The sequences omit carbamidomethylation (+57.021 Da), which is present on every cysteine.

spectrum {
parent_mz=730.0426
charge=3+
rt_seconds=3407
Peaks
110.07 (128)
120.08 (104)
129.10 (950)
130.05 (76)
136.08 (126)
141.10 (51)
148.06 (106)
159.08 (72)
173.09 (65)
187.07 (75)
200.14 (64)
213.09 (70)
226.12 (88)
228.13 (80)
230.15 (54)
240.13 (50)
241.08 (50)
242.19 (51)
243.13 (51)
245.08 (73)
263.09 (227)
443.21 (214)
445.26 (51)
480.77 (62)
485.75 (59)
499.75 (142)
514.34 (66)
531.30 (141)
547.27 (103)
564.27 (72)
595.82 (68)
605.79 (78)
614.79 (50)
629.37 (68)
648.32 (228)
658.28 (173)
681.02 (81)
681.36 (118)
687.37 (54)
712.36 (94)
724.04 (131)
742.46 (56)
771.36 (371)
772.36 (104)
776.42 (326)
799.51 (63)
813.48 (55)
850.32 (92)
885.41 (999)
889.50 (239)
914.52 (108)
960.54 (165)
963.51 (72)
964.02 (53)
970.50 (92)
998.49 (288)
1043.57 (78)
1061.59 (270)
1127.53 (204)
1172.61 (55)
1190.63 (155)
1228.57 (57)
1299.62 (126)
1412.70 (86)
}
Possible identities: {"DAERDALNIETAIKTKGVDE": "high, 99%"}
Modified residues: none
Molecular formula: C91H154N26O36
Error: +1.9 ppm
Intensity explained: 68%
Bond coverage: 13 of 19
Order not shown by the fragments: D1-A2, E3-A6, K16-V18
Interpreted peaks: 885.41 b8, 771.36 b7, 776.42 y7, 998.49 b9, 1061.59 y10, 889.50 y8, 648.32 y6, 263.09 y2, 443.21 b8(2+), 1127.53 b10, 658.28 b6, 960.54 y9, 1190.63 y11, 499.75 b9(2+), 531.30 y10(2+), 724.04 parent-H2O(3+), 1299.62 b12, 148.06 y1, 547.27 y5, 970.50 a9, 1412.70 b13, 228.13 internal-LN, 1043.57 y10-H2O, 605.79 b11-H2O(2+), 130.05 y1-H2O, 187.07 b2, 245.08 y2-H2O, 159.08 a2, 564.27 b10(2+), 595.82 y11(2+), 173.09 internal-TA, 200.14 internal-LN-CO, 480.77 y9(2+), 1228.57 b11, 1172.61 y11-H2O, 230.15 internal-KT, 242.19 internal-IK, 243.13 internal-IE, 614.79 b11(2+)

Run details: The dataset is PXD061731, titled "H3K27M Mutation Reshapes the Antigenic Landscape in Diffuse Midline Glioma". Material from Homo sapiens was analysed. Sample details: strain: BT245; material: cells; genotype: H3K27M knockout (mutant H3F3A allele disrupted); health: diffuse midline glioma, H3K27-altered; treatment: untreated; medium: tumour stem medium; extract: HLA class I immunoprecipitation (W6/32). Was there a digestion step? No, the peptides were measured without protease treatment. The measurements used Orbitrap Exploris 480 as the mass spectrometer and HCD for fragmentation.